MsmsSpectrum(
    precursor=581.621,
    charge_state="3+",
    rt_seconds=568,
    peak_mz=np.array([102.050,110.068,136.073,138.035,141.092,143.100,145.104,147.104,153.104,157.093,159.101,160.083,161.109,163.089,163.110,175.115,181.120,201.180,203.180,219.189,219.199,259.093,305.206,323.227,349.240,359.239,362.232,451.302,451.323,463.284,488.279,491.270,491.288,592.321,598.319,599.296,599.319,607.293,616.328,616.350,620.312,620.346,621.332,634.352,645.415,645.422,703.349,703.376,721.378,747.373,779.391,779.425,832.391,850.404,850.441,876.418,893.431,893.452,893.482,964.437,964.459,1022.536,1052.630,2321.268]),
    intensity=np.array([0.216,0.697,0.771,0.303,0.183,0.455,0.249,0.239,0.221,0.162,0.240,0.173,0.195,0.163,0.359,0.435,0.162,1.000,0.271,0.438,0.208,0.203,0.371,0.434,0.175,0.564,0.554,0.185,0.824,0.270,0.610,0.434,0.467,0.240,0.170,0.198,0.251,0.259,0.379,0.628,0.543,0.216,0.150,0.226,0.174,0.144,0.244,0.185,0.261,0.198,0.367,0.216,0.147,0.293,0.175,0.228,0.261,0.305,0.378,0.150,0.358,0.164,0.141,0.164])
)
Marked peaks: 175.115 = y1, 359.239 = y3, 488.279 = y4, 616.350 = y5, 779.391 = y6, 893.452 = y7, 362.232 = b1, 491.270 = b2, 620.312 = b3, 721.378 = b4, 850.404 = b5, 964.459 = b6, 598.319 = y5-H2O, 599.319 = y5-NH3, 876.418 = y7-NH3, 703.349 = b4-H2O, 832.391 = b5-H2O, 463.284 = a2, 592.321 = a3, 136.073 = Imm-Y
Peptide matches:
  (+304.21)-GEETENYQEAIR 99%
Elemental formula: C66[13C]7H115N20[15N]O28; Monoisotopic mass: 1741.8426 Da; Intensity explained: 38%; Bond coverage: 10 of 11; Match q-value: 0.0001; Protein match: Protein argonaute (Ahy_A07g031552, A0A445C479); Residues: 200-211; Neutral mass: 1741.841 Da; Residues whose order the peaks leave open: A10-I11

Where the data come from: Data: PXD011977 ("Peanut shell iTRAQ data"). Taxonomy: Arachis hypogaea. Sample details: run type: fraction series; material: shell; extract: high-pH reversed-phase peptide fraction; itraq channels: mixed treatment conditions. The protease here was trypsin. For these measurements the instrument was TripleTOF 5600.